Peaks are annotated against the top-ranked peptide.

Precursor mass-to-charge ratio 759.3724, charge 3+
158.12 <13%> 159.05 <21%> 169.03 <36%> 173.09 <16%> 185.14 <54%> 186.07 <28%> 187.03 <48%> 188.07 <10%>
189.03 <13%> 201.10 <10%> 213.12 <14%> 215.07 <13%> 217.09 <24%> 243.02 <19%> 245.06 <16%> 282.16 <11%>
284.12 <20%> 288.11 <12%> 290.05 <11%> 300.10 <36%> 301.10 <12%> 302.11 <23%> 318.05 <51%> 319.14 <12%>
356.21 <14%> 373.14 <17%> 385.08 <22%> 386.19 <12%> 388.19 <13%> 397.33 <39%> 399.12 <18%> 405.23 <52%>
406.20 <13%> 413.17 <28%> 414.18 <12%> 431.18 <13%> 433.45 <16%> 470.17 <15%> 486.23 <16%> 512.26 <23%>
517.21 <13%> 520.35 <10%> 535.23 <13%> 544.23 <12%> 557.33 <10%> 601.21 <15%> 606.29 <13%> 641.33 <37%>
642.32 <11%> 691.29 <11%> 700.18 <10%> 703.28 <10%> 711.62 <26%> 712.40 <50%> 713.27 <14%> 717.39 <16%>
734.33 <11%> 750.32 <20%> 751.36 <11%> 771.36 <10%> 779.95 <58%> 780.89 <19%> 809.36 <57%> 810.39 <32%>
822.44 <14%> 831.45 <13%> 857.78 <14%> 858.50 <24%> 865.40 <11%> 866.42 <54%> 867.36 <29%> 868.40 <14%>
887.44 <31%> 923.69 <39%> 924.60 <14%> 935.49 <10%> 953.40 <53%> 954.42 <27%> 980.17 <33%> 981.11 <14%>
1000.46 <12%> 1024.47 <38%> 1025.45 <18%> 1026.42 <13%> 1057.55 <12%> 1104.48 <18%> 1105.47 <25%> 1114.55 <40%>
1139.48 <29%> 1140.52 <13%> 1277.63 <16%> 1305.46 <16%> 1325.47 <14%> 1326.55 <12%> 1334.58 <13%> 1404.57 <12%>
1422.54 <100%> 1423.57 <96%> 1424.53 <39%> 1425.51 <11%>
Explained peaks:
185.14  y1
284.12  y2
397.33  y3
512.26  y4
641.33  y5
712.40  y6
809.36  y7
405.23  y7++
866.42  y8
953.40  y9
1024.47  y10
1139.48  y11
1422.54  y14
779.95  y15++
923.69  y18++
980.17  y19++
187.03  b2
318.05  b3
431.18  b4
734.33  b15++
935.49  y9-H2O
169.03  b2-H2O
300.10  b3-H2O
413.17  b4-H2O
544.23  b5-H2O
601.21  b6-H2O
159.05  a2
290.05  a3
642.32  y5 isotope
713.27  y6 isotope
810.39  y7 isotope
867.36  y8 isotope
954.42  y9 isotope
1025.45  y10 isotope
1140.52  y11 isotope
1423.57  y14 isotope
Suggested sequence: EGMLMGVK(+8.01)PGEDASGPAEDLVR(+10.01) (confidence 99%)
Modified residues: a heavy SILAC label on K8 and a heavy SILAC label on R22
Chemical formula: C82[13C]12H156N20[15N]6O34S2
Calculated mass: 2275.0943 Da
Matched intensity: 56%
Cleavages seen: 16 of 21
Protein match: Rab11 family-interacting protein 1 (RAB11FIP1, Q6WKZ4)
Residues: 464-485
Stretches of unproven order: E1-G2, M5-V7, P9-E11

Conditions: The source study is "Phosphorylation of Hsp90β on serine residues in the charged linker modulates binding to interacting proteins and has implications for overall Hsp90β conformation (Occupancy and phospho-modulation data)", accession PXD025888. Organism: Homo sapiens. Spectra were acquired on Orbitrap Fusion. Fragment tolerance: 0.5 m/z.